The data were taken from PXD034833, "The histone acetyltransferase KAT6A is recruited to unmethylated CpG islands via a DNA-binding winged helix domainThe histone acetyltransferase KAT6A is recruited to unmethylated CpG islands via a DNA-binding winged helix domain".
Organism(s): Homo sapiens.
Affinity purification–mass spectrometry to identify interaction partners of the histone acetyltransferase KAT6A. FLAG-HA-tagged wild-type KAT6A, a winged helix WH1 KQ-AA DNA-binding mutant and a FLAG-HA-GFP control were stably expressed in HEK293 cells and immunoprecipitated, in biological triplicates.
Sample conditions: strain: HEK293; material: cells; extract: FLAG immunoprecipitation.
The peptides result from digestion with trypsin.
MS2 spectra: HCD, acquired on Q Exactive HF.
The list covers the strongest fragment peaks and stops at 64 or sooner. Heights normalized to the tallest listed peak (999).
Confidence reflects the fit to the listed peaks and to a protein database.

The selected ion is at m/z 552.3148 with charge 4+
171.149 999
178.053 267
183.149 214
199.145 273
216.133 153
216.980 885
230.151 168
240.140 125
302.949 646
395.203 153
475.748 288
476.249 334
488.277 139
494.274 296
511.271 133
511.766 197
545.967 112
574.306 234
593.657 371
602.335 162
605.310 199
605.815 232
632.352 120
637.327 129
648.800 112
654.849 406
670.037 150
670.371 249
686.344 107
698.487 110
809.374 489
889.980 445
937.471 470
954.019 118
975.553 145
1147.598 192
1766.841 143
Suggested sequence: VVTKPGHIINPIKAEDVGYR (highly likely, 90%)
Chemical formula: C100H164N28O28 | Precursor error: +1.4 ppm | Backbone bonds with an ion: 8 of 19 | Organism: Homo sapiens
Fragment matches:
171.149,a2
809.374,y7
937.471,y8
889.980,y16^2
593.657,y16^3
494.274,y4
199.145,b2
670.371,y18^3+i
574.306,y10^2
1147.598,y10
230.151,internal TK
395.203,y3
670.037,y18^3
632.352,internal PGHIIN
954.019,y17^2